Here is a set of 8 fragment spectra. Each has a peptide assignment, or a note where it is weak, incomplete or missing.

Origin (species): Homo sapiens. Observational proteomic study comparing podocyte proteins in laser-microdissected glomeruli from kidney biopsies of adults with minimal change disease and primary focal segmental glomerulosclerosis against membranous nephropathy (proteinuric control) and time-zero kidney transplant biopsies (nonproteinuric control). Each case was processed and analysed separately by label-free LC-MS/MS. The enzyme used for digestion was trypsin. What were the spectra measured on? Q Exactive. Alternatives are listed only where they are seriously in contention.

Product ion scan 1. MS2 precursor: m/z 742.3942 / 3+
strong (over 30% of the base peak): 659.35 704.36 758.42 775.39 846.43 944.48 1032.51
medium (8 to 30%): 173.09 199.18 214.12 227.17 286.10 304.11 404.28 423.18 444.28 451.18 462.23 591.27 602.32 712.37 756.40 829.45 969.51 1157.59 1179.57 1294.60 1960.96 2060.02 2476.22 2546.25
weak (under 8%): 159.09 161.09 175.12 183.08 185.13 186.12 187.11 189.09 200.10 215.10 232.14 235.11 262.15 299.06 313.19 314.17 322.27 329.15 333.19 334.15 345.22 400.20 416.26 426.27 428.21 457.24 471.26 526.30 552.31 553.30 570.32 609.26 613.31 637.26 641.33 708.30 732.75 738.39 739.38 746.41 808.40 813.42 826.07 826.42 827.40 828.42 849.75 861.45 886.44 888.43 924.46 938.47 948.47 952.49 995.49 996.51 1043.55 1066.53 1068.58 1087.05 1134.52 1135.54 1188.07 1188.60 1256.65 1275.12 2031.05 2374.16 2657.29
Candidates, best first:
  TAVNALWGK(fo)VNVDAVGGEALGR: 0.90
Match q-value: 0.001
Protein match: Hemoglobin subunit delta (HBD, P02042)
Taxon: Homo sapiens
Fragment ions: W immonium = 159.09, b2 = 173.09, y1 = 175.12, VGG internal = 214.12, y2 = 232.14, GK(fo)V internal = 313.19, EAL internal = 314.17, NVD internal = 329.15, y3 = 345.22, WGK(fo) internal = 400.20, y4 = 416.26, VNVD internal = 428.21, b5 = 457.24, b6-H2O = 552.31, b6-NH3 = 553.30, b6 = 570.32, y6 = 602.32, y7-H2O = 641.33, y7 = 659.35, b7-H2O = 738.39, b7-NH3 = 739.38, b7 = 756.40, y8 = 758.42, b15-NH3²⁺ = 775.39, b8 = 813.42, y9 = 829.45, y10 = 944.48, b9-NH3 = 952.49, b9 = 969.51, y11 = 1043.55, b10 = 1068.58, y12 = 1157.59, y13 = 1256.65

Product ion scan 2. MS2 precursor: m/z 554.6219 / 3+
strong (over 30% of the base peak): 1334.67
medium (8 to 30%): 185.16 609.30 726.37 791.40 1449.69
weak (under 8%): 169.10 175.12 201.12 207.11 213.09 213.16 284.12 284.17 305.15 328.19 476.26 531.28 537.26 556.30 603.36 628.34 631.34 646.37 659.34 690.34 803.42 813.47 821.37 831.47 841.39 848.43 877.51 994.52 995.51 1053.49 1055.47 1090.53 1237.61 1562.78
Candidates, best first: unassigned

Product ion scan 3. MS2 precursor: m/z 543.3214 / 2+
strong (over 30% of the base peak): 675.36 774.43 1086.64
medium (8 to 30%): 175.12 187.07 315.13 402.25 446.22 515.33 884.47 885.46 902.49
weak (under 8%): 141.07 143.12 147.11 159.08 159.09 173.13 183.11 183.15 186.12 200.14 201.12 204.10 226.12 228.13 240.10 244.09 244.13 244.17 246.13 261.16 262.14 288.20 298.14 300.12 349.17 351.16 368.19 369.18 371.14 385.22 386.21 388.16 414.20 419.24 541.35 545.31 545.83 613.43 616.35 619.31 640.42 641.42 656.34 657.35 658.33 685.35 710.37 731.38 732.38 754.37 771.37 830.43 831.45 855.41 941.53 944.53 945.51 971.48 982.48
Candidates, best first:
  K(me)LVWVPSDK: 0.40
  anything else: 0.60
Fragment ions: y1 = 147.11, W immonium = 159.09, y2-H2O = 244.13, y2 = 262.14, y3 = 349.17, y4 = 446.22, b4 = 541.35, b5 = 640.42, y7 = 830.43

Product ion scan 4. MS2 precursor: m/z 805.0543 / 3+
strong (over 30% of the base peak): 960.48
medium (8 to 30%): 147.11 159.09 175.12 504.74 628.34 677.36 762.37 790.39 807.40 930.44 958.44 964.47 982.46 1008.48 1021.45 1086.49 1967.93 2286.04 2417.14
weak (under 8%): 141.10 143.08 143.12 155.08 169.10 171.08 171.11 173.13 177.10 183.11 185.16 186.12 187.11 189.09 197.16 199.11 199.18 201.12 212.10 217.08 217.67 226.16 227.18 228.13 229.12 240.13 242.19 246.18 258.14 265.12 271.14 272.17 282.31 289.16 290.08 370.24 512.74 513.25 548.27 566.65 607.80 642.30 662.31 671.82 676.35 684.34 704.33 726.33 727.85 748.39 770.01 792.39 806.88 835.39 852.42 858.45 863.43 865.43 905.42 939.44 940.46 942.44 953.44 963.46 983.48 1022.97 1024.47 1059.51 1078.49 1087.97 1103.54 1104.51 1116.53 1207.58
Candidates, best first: no reliable match

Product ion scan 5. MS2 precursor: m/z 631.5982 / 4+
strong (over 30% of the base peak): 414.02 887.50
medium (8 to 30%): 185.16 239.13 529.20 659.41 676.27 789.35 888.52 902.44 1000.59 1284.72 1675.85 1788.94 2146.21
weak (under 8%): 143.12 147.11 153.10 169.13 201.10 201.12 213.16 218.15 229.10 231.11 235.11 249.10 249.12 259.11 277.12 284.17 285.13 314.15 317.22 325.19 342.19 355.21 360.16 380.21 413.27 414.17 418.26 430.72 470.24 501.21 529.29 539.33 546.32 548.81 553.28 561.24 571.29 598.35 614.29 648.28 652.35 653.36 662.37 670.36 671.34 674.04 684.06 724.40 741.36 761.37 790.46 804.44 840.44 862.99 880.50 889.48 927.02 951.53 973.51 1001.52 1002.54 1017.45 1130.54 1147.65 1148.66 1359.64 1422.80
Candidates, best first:
  EFTPPVQAAYQK(me)VVAGVANALAHK: 0.35
  anything else: 0.65
Fragment ions: y1 = 147.11, a2 = 249.12, b2-H2O = 259.11, b2 = 277.12, y2 = 284.17, y3 = 355.21, b3-H2O = 360.16, y5 = 539.33, y6 = 653.36, b6 = 671.34, y7 = 724.40, y17²⁺ = 862.99, y9 = 880.50, y18²⁺ = 927.02, y10 = 951.53, y21 = 2146.21

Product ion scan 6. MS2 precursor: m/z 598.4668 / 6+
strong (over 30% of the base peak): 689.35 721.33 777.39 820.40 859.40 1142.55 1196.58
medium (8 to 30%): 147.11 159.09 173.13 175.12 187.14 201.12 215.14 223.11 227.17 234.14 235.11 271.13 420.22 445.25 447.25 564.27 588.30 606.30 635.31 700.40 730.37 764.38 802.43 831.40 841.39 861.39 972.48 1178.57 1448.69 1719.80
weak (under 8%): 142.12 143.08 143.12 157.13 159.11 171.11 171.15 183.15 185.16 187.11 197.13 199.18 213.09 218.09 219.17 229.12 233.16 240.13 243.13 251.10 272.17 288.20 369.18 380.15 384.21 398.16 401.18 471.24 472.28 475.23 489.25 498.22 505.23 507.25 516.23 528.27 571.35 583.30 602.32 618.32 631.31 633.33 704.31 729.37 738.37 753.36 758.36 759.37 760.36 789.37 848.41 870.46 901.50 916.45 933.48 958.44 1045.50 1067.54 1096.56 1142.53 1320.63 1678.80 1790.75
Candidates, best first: unknown

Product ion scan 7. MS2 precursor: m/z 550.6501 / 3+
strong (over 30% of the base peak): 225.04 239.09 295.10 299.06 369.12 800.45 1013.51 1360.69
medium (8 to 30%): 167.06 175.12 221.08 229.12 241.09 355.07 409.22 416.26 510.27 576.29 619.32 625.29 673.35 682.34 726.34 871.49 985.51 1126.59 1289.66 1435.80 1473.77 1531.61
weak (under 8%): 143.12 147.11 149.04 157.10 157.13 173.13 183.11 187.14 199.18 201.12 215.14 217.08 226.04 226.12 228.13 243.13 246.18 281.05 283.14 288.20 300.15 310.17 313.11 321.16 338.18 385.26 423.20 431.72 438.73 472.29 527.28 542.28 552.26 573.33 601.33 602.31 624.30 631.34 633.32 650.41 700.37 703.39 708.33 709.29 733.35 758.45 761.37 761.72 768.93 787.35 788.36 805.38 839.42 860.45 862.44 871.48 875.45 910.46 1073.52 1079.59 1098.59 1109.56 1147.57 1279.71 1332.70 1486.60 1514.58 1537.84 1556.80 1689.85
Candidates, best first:
  LTGVSISQVN(deam)HKPLR: 0.35
  anything else: 0.65
Fragment ions: y1 = 175.12, a2 = 187.14, b2 = 215.14, y2 = 288.20, y3 = 385.26, y5 = 650.41, y14²⁺ = 768.93, y9 = 1079.59, y11 = 1279.71, y13 = 1435.80

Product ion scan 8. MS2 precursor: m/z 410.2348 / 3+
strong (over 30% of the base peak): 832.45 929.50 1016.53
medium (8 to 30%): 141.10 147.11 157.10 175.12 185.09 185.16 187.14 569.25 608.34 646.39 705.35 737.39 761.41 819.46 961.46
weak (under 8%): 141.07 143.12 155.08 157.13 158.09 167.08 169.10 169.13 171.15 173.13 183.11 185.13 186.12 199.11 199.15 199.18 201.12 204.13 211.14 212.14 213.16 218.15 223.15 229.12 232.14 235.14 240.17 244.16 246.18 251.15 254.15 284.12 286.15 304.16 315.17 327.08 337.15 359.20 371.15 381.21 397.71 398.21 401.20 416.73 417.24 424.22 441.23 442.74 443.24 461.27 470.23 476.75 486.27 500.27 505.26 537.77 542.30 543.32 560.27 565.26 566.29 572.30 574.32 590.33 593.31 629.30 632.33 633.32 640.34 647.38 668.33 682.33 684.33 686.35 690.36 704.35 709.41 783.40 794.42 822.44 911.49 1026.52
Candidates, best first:
  VLSPADK(cam)TNVK: 0.75
  anything else: 0.25
Fragment ions: PA-CO internal = 141.10, y1 = 147.11, SP-CO internal = 157.10, SP-H2O internal = 167.08, PA internal = 169.10, LS-CO internal = 173.13, LS-H2O internal = 183.11, SP internal = 185.09, a2 = 185.16, LS internal = 201.12, b2 = 213.16, y2 = 246.18, PAD internal = 284.12, TNV internal = 315.17, SPAD internal = 371.15, y6²⁺ = 381.21, y7²⁺ = 416.73, y4 = 461.27, y5 = 646.39, PADK(cam)TN internal = 684.33, y6 = 761.41, y7 = 832.45, y8-H2O = 911.49, y8 = 929.50, y9 = 1016.53